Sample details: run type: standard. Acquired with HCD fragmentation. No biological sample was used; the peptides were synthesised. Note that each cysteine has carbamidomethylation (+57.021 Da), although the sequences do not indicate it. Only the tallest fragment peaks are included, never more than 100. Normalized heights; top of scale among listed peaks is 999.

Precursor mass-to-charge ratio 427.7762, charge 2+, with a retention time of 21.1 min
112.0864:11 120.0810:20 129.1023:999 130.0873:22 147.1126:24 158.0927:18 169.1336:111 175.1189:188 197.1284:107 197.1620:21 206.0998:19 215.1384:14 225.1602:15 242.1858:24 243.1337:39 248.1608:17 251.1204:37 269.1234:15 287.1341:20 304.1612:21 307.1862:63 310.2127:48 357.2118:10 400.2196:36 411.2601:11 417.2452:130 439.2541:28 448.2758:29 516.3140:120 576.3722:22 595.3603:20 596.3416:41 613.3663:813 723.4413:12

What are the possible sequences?
IKPVLER
Conf.: very high, 99%

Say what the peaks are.
112.0864 = imm R-NH3, 158.0927 = y(1)-NH3, 169.1336 = int. PV-CO, 175.1189 = y(1), 197.1284 = int. PV, 215.1384 = int. LE-CO, 225.1602 = b(2)-NH3, 242.1858 = b(2), 243.1337 = int. LE, 287.1341 = y(2)-NH3, 304.1612 = y(2), 307.1862 = y(5) 2+, 310.2127 = int. PVL, 400.2196 = y(3)-NH3, 417.2452 = y(3), 439.2541 = int. PVLE, 516.3140 = y(4), 595.3603 = y(5)-H2O, 596.3416 = y(5)-NH3, 613.3663 = y(5)

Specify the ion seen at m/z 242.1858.
The peak at m/z 242.1858 comes from b(2), that is, the first 2 residues (IK), charge 1+.

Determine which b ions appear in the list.
b2.